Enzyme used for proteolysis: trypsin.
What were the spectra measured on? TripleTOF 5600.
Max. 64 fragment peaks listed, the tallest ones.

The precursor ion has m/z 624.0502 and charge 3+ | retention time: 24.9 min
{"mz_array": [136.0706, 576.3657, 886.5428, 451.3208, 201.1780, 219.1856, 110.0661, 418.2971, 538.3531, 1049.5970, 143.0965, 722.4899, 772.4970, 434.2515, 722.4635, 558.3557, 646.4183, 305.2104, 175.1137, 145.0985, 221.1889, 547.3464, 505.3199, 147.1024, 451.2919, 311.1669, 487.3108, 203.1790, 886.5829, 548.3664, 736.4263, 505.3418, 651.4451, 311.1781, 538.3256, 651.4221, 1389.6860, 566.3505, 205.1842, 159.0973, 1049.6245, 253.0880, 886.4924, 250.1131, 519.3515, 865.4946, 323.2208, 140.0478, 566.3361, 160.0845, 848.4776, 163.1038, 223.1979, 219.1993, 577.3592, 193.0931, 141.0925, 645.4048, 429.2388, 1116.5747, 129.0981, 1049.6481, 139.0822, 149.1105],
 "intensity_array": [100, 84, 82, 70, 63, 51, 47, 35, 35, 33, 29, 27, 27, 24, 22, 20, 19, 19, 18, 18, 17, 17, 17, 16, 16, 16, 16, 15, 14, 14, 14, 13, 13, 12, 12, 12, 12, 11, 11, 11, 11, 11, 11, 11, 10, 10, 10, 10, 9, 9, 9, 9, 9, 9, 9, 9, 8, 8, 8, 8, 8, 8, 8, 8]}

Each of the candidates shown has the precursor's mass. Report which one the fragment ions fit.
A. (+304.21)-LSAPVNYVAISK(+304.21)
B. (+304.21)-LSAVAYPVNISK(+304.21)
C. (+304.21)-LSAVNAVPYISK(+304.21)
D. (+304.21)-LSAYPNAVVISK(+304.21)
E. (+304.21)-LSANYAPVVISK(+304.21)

A, which is (+304.21)-LSAPVNYVAISK(+304.21).

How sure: 0.99
Labelled peaks:
418.2971 → b1
451.3208 → y1
487.3108 → b2-H2O
505.3199 → b2
538.3531 → y2
548.3664 → a3
558.3557 → b3-H2O
576.3657 → b3
651.4451 → y3
722.4635 → y4
772.4970 → b5
886.5428 → b6
1049.5970 → b7